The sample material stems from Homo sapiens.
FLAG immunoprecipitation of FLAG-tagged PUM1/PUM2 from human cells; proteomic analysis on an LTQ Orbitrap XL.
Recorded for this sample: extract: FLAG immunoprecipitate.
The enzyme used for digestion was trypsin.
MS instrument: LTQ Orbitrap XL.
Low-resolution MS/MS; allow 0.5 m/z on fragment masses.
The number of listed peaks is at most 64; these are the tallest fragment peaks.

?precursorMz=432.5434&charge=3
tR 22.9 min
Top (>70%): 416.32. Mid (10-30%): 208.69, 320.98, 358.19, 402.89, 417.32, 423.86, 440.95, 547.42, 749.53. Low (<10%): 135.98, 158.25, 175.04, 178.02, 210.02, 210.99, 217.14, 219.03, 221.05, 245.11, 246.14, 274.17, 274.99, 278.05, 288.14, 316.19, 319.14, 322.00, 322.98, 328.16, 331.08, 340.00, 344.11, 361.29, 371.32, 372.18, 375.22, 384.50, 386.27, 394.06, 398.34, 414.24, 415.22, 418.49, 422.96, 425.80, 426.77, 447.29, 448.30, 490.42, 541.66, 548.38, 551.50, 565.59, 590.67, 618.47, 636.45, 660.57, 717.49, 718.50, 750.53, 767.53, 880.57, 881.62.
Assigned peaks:
y1-NH3: 158.25
y4^2 or b3-H2O^2: 208.69
y4-H2O: 398.34
y4: 416.32
y8-H2O^2: 422.96
b7^2: 440.95
y5: 547.42
y5+i: 548.38
b5: 636.45
y6: 660.57
b6: 749.53
b6+i: 750.53
b7: 880.57
b7+i: 881.62
Peptide: YNRSDIMPSGR - very strong, 99%
Modified residues: none; Theoretical neutral mass: 1294.6088 Da; Error: -0.3 ppm; Share of listed intensity explained: 44%; Bond coverage: 3 of 10; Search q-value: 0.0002; Protein's organism: Homo sapiens